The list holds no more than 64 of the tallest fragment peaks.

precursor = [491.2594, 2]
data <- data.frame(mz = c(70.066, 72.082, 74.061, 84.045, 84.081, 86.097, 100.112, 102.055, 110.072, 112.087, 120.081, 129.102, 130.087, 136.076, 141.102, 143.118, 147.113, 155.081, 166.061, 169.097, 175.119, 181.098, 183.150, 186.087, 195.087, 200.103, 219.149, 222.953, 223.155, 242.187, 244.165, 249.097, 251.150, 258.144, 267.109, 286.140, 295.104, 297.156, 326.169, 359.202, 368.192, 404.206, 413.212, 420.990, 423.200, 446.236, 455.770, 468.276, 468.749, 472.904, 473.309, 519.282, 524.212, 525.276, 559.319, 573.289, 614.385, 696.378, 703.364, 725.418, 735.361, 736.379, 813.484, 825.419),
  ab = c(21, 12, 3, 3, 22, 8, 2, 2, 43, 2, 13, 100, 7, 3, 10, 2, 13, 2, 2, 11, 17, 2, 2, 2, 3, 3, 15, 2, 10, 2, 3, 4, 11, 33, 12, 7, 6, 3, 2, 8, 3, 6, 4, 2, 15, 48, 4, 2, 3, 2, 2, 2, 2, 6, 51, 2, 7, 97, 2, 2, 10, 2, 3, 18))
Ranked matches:
#1 [Carbamidomethyl]-VEHISPSR - 90%
Modifications: carbamidomethylation on the N-terminus | Elemental formula: C41H68N14O14 | Calculated mass: 980.5039 Da | Mass error: +0.3 ppm | Share of listed intensity explained: 73% | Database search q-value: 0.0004 | Protein match: 60S ribosomal protein L21-A (BJF96_g8705, A0A2J8DQX4) | Position in protein: 93-100 | Neutral mass: 980.504 Da | Order not fixed by the main ion series: P6-S7
Fragment annotation:
70.066  P immonium
72.082  V immonium
84.045  E-H2O immonium
86.097  L/I immonium
102.055  E immonium
110.072  H immonium
112.087  R-NH3 immonium
129.102  a1
175.119  y1
223.155  internal HI-CO
249.097  internal EH-H2O
251.150  internal HI
258.144  a2
267.109  internal EH
286.140  b2
359.202  y3
404.206  b7++
413.212  y7++
423.200  b3
446.236  y4
559.319  y5
696.378  y6
825.419  y7

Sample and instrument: The sample was taken from Verticillium dahliae JR2. Recorded for this sample: strain: JR2; material: mycelium; medium: simulated xylem medium; time: 2 days; extract: GFP pull-down eluate. Proteins were cut into peptides with trypsin. The instrument used was Q Exactive HF. Peaks come from MaxQuant's processed lists, in which most multiply charged fragments are given as 1+.